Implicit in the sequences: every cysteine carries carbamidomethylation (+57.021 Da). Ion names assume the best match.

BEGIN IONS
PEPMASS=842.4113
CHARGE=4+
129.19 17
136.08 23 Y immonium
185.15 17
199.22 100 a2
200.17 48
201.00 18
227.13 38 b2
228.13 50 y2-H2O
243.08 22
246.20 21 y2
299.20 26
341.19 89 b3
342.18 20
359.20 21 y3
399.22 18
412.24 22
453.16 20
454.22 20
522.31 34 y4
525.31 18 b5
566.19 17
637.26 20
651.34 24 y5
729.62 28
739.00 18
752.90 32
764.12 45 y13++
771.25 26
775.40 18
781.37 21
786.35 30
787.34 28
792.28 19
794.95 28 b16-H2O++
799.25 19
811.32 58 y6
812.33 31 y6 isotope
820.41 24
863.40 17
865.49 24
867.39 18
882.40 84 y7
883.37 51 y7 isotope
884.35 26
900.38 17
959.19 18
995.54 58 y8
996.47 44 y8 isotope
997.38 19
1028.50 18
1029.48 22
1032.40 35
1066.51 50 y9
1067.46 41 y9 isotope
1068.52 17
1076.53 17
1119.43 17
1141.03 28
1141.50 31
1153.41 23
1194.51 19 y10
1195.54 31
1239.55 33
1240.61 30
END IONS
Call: LINLAAAEGHPSAVM(ox)DM(ox)SFANQALACEYLVK (confidence 99%)
PTMs: oxidation on M15 and oxidation on M17
Molecular formula: C146H232N38O47S3
Theoretical neutral mass: 3365.6094 Da
Mass error: +2.0 ppm
Bonds covered: 13 of 30
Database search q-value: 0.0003
Observed mass: 3365.616 Da
Stretches of unproven order: L4-A5, A6-S18, F19-N21, V30-K31

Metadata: The biological source of the sample is Trichodesmium erythraeum IMS101. The sample: strain: IMS101. Digested with trypsin. The peptides were measured on Orbitrap Fusion. Fragment m/z values are accurate only to about 0.5.